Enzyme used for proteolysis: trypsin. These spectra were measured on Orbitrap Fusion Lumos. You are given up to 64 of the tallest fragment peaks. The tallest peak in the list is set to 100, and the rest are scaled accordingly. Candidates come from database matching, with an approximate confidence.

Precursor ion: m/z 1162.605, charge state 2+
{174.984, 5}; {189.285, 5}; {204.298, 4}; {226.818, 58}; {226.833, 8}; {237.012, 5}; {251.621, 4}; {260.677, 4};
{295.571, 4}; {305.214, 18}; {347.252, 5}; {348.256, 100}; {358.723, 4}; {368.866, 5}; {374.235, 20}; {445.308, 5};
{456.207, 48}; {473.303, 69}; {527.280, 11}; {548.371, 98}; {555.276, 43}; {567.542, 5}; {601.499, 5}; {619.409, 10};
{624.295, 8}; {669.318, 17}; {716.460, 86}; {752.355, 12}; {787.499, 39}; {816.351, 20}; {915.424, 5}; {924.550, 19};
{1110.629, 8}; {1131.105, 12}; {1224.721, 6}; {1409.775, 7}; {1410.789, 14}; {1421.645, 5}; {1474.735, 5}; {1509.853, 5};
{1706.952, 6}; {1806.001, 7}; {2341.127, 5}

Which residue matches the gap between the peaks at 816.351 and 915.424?
That is a gap of 99.073, so it matches valine (V) (residue mass 99.068).

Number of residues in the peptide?
A total of 15 residues.

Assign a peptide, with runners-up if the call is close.
#1 (tmtpro)-C(triox)VNM(ox)VADLWHAPAPK(tmtpro) | highly likely, 90%

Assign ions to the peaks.
y2	548.37
y4	716.46
b1	456.21
b2	555.28
y5	787.50
b4	816.35
y6	924.55
intact tag	305.21
b3	669.32
b4-CH4SO	752.36
a2	527.28
y3	619.41
y7	1110.63
y10	1409.78
b5	915.42

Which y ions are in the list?
y2, y3, y4, y5, y6, y7 and y10.

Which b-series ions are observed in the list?
b1, b2, b3, b4 and b5.

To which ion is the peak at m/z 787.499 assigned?
The identity of the m/z 787.499 peak is y5: the last 5 residues (APAPK), charge 1+.

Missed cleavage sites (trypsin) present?
Count: 0.